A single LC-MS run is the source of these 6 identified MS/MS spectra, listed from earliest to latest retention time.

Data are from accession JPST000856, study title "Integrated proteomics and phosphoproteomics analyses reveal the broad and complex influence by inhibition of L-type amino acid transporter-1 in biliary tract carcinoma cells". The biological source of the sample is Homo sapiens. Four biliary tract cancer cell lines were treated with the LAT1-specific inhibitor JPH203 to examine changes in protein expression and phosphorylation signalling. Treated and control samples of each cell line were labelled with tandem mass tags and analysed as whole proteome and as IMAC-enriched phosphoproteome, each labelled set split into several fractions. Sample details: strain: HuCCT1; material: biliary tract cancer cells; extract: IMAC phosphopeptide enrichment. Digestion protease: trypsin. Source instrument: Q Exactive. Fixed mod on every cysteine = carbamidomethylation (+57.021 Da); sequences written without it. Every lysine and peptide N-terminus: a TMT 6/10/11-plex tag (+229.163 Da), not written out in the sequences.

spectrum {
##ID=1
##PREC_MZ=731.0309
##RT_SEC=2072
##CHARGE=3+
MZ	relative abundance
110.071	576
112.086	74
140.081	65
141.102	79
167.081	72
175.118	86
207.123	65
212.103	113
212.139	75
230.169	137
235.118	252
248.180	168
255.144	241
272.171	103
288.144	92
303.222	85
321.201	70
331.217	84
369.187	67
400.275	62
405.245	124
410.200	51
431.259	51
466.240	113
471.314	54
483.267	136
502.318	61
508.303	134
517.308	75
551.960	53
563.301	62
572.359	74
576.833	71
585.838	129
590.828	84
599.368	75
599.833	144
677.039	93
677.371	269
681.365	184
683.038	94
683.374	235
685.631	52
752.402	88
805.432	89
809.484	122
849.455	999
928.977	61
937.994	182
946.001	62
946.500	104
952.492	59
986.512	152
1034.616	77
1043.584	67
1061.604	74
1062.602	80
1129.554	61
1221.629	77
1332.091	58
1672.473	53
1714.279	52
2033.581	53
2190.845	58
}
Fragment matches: y1 175.12 | y2 272.17 | y4 483.27 | y6 681.37 | y7 752.40 | y8 849.46 | y9 986.51 | b1 331.22 | y2-NH3 255.14 | y3-NH3 369.19 | y4-NH3 466.24 | a1 303.22 | int PTPN 410.20 | imm(H) 110.07 | imm(R-NH3) 112.09 | tag ion 230.17
Proposed sequence: TAM[+15.9949]RVS[+79.9663]PHHPAPTPNPR
Estimated probability: 95%

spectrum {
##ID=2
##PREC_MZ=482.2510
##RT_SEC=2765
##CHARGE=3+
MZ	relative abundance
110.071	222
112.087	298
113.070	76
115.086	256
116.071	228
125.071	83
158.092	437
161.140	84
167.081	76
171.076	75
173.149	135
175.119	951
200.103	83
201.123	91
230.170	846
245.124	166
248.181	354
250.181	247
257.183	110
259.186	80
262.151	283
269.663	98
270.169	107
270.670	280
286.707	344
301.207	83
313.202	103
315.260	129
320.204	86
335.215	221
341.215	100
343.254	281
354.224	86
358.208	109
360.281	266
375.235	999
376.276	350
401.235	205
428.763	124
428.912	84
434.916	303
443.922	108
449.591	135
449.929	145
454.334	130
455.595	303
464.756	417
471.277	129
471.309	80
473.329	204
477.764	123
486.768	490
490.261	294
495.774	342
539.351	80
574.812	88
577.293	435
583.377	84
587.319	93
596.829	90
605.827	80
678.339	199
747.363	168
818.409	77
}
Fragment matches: y1 175.12 | y2 262.15 | y3 375.24 | y4 490.26 | y5 577.29 | y6 678.34 | b1 343.25 | b2 2+ 250.18 | y1-NH3 158.09 | y2-NH3 245.12 | y3-NH3 358.21 | y7-H3PO4 747.36 | b3-NH3 583.38 | b4-H3PO4 2+ 335.22 | b7-H3PO4 2+ 486.77 | a1 315.26 | prec-H3PO4 3+ 449.59 | int LS 201.12 | imm(R-NH3) 112.09 | tag ion 230.17 | prec-H3PO4 3+ 13C 449.93
Proposed sequence: LRTS[+79.9663]TSDLSR
Estimated probability: 90%
Runners-up: LRT[+79.9663]STSDLSR (prob. 5%)
Localization is not certain.

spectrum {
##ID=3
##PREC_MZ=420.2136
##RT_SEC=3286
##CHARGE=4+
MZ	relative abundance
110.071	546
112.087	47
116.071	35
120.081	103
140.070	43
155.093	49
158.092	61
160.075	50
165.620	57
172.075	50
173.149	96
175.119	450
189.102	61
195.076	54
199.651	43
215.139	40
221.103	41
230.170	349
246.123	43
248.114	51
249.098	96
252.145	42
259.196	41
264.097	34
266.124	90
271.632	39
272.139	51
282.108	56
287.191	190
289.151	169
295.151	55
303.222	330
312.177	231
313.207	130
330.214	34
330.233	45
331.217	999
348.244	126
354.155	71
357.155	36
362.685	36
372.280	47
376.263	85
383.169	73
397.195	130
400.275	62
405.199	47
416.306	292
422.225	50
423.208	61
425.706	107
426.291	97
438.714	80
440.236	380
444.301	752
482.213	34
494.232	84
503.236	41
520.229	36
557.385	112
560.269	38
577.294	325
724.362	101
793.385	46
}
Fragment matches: y1 175.12 | y2 312.18 | y3 440.24 | y4 577.29 | y4 2+ 289.15 | y5 724.36 | y5 2+ 362.69 | b1 331.22 | b2 444.30 | b3 557.39 | y1-NH3 158.09 | y2-NH3 295.15 | y3-H2O 422.23 | y3-NH3 423.21 | y4-NH3 560.27 | y6-H3PO4 793.39 | y6-H3PO4 2+ 397.20 | b2-H2O 426.29 | a1 303.22 | a2 416.31 | int HQ 266.12 | imm(H) 110.07 | imm(R-NH3) 112.09 | imm(F) 120.08 | tag ion 230.17
Proposed sequence: TILETS[+79.9663]FHQHR
Estimated probability: 95%

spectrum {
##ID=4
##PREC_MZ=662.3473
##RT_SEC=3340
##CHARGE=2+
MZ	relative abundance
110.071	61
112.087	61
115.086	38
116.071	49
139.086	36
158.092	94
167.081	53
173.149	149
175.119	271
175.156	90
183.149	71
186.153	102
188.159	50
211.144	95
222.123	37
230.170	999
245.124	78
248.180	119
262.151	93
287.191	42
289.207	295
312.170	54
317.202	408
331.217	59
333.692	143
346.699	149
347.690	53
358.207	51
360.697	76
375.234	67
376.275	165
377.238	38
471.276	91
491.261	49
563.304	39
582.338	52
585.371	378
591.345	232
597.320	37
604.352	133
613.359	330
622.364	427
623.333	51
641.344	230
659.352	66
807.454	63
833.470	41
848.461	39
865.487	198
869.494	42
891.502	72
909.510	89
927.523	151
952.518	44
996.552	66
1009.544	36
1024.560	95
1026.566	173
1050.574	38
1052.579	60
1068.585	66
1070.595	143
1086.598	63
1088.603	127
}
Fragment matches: y1 175.12 | y2 262.15 | y3 375.23 | y5 585.37 | b1 317.20 | b3 471.28 | y1-NH3 158.09 | y2-NH3 245.12 | y3-NH3 358.21 | y9-H3PO4 909.51 | b5-H3PO4 641.34 | a1 289.21 | prec-H3PO4 2+ 613.36 | imm(R-NH3) 112.09 | tag ion 230.17
Proposed sequence: SPGTS[+79.9663]PLLSR
Estimated probability: 90%
Runners-up: SPGT[+79.9663]SPLLSR (prob. 10%)
Localization is not certain.

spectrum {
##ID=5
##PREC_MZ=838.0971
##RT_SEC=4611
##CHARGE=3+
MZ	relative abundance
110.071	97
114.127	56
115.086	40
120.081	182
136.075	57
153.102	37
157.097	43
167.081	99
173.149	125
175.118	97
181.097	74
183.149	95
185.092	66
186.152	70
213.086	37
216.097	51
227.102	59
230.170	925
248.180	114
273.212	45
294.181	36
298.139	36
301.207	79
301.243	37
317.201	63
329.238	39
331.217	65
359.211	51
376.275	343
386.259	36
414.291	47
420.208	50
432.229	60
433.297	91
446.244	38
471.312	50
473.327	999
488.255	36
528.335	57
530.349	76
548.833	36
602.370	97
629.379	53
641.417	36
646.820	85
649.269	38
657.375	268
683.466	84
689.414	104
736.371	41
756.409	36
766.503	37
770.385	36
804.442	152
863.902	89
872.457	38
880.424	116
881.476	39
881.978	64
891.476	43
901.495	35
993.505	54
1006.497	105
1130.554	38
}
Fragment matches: y1 376.28 | y2 473.33 | y4 683.47 | b1 301.21 | b2 414.29 | b3 471.31 | b4 528.34 | b5 657.38 | b6 804.44 | b7 891.48 | b8 1006.50 | y5-H3PO4 766.50 | a1 273.21 | a5 629.38 | imm(F) 120.08 | tag ion 230.17
Proposed sequence: AIGGEFSDTNAAVEGT[+79.9663]PLPK
Estimated probability: 99%

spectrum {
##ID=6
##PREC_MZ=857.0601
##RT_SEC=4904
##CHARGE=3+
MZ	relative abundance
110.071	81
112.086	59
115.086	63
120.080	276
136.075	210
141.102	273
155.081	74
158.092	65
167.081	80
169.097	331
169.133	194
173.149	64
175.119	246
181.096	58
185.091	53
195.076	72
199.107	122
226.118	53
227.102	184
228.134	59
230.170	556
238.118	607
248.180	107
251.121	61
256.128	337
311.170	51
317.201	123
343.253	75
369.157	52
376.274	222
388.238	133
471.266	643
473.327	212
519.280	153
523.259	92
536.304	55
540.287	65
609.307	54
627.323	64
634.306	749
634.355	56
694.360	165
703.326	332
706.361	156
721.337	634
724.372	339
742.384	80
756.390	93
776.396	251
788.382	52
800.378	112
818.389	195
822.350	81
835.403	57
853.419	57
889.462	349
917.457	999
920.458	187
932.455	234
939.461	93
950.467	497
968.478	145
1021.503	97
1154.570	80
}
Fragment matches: y1 175.12 | y5 471.27 | y8 822.35 | b1 317.20 | b2 388.24 | b3 519.28 | b4 634.31 | b5 721.34 | b6 818.39 | b7 917.46 | y1-NH3 158.09 | y6-H3PO4 540.29 | y7-H3PO4 627.32 | y8-H3PO4 724.37 | y9-H3PO4 853.42 | y10-H3PO4 950.47 | y11-H3PO4 1021.50 | b5-H2O 703.33 | b6-H2O 800.38 | b10-H2O 1154.57 | a7 889.46 | int PA-CO 141.10 | int PG 155.08 | int SP-H2O 167.08 | int PA 169.10 | int SP 185.09 | int PE-CO 199.11 | int PGA 226.12 | int PE 227.10 | int PAS-H2O 238.12 | int PAS 256.13 | imm(R-NH3) 112.09 | imm(F) 120.08 | tag ion 230.17
Proposed sequence: SAMDSPVPASMFAPEPSS[+79.9663]PGAAR
Estimated probability: 95%